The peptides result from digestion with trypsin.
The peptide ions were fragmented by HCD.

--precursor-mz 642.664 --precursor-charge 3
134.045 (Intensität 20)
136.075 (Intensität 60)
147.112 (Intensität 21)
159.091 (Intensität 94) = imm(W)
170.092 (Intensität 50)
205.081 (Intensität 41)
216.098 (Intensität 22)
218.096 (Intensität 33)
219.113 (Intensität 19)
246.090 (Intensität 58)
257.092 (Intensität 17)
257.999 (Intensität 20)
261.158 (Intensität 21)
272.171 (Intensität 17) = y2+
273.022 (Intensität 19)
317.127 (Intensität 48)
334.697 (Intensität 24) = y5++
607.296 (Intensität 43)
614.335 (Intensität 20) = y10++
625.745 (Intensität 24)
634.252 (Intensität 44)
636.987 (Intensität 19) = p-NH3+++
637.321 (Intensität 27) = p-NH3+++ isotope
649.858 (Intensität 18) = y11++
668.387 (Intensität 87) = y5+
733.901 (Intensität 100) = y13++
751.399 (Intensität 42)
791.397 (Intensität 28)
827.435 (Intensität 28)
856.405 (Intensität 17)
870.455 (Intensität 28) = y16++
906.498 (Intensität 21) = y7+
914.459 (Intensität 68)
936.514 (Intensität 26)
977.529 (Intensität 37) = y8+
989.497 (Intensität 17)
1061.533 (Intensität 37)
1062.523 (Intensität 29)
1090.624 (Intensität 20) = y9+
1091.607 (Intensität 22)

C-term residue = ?
R, that is, arginine.

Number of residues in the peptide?
A total of 17 residues.

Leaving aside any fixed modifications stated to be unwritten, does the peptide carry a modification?
None to report.

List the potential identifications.
WSADPAAHLATHPWLPR
Reliability: very strong
Alternatives: none

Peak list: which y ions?
y2, y5, y7, y8, y9, y10, y11, y13 and y16.

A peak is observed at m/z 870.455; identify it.
m/z 870.455 = y16++; the last 16 residues (SADPAAHLATHPWLPR), charge 2+.

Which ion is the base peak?
m/z 733.901 = y13++; the last 13 residues (PAAHLATHPWLPR), charge 2+.